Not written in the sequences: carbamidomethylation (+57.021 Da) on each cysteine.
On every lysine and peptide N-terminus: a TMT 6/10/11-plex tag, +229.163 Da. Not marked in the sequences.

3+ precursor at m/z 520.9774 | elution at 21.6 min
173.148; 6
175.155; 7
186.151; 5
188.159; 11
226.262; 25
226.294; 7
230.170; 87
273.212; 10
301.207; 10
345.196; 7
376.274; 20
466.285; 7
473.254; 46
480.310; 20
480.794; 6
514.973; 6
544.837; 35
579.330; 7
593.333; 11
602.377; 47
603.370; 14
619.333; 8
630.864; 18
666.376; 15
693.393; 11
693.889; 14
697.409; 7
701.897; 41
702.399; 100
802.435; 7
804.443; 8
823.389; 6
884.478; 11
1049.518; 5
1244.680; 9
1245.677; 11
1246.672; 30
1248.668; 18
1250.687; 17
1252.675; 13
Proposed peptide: AGDEKPEK
Certainty: 98%
Runners-up: n/a
Molecular formula: C60[13C]12H120N13[15N]3O21
Share of listed intensity explained: 42%
Cleavages seen: 5 of 7
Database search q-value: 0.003
Protein: PEST proteolytic signal-containing nuclear protein (PCNP, Q8WW12)
Neutral mass: 1559.910 Da
Stretches of unproven order: G2-D3, P6-E7
Matched peaks: tag ion 230.170, a1 273.212, b1 301.207, y1 376.274, b3 473.254, y4(2+) 480.310, prec-H2O(3+) 514.973, y5(2+) 544.837, b7(2+) 593.333, y3 602.377, y7(2+) 630.864

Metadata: The sample originates from Homo sapiens. The proteins had been digested by trypsin. Instrument: Orbitrap Fusion, HCD.